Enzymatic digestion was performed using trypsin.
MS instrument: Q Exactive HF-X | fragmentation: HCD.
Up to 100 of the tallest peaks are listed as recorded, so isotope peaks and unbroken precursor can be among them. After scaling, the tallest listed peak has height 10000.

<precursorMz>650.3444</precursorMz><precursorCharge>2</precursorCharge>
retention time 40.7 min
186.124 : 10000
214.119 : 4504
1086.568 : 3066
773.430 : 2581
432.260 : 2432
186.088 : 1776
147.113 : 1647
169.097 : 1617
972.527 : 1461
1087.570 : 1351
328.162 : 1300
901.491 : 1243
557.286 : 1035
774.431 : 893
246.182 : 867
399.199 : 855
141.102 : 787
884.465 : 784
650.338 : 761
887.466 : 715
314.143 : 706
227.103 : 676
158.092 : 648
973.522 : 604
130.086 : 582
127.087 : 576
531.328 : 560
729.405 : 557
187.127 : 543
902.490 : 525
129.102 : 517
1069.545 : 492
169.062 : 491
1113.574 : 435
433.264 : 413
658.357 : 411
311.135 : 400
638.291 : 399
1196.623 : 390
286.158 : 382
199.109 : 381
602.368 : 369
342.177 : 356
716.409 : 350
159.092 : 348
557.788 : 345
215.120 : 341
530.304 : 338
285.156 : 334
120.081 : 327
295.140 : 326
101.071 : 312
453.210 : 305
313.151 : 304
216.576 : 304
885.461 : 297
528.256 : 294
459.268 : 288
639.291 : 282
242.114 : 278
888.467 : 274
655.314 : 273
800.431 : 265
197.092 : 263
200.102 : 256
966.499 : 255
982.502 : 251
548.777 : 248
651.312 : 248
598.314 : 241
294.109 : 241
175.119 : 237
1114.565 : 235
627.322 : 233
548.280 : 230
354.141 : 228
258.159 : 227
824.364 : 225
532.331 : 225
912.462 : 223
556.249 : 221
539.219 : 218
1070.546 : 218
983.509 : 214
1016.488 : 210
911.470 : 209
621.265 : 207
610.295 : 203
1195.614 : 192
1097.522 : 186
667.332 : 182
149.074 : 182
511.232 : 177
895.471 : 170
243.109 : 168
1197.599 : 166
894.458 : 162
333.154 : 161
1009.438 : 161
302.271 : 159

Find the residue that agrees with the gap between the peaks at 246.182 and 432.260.
Here the gap is 186.078, a match for tryptophan (W) with its residue mass of 186.079.

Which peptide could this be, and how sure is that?
NVNAQGNAVWVK (secure, 99%)

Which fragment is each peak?
y1 147.113 | y2 246.182 | y3 432.260 | y4 531.328 | y5 602.368 | y6 716.409 | y7 773.430 | y8 901.491 | y9 972.527 | y10 1086.568 | b2 214.119 | b3 328.162 | b4 399.199 | y1-H2O 129.102 | y1-NH3 130.086 | y8-NH3 884.465 | y10-NH3 1069.545 | b2-NH3 197.092 | b3-NH3 311.135 | a2 186.124 | internal NA-CO 158.092 | internal NA 186.088 | internal AQ 200.102 | internal GNA 243.109 | internal VNA 285.156 | internal GNAV 342.177 | Imm-Q 101.071 | Imm-W 159.092 | a2 iso1 187.127 | b2 iso1 215.120 | y3 iso1 433.264 | y4 iso1 532.331 | y7 iso1 774.431 | y8-NH3 iso1 885.461 | y8 iso1 902.490 | y9 iso1 973.522 | y10-NH3 iso1 1070.546 | y10 iso1 1087.570

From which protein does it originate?
Catalase (CAT, D7G1K9), residues 219 to 230.

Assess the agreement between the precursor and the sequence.
theoretical_mz=650.3438; error=+0.9 ppm.